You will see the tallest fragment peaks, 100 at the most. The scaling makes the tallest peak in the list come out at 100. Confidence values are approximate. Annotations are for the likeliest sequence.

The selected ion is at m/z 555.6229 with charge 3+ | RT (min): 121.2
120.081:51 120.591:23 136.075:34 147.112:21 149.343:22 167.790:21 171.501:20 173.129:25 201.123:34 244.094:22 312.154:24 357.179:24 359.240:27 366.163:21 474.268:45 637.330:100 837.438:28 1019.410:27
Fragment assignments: 136.08 is Y immonium; 173.13 is internal-TV-CO; 201.12 is internal-TV; 244.09 is b2; 357.18 is b3; 359.24 is y3; 474.27 is y4; 637.33 is y5; 837.44 is y7
Peptide: DQLETVAASLYDALR
Certainty: fairly high, 90%
Mods: none | Calculated monoisotopic mass: 1663.8417 Da | Cleavages seen: 6 of 14 | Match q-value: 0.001 | Source protein: Threonylcarbamoyl-AMP synthase (BATR1942_16435, A0ABM5M256) | Position in protein: 294-308 | Species: Bacillus atrophaeus | Neutral mass: 1663.847 Da | Order not shown by the fragments: D1-Q2, E4-A8, S9-L10, A13-R15

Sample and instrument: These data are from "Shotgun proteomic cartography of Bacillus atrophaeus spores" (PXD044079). The specimen is from Bacillus atrophaeus ATCC 9372. Sample conditions: strain: ATCC 9372; material: spores; extract: SDS-PAGE single band, trypsin digest. Proteins were digested with trypsin. Which instrument? Q Exactive HF.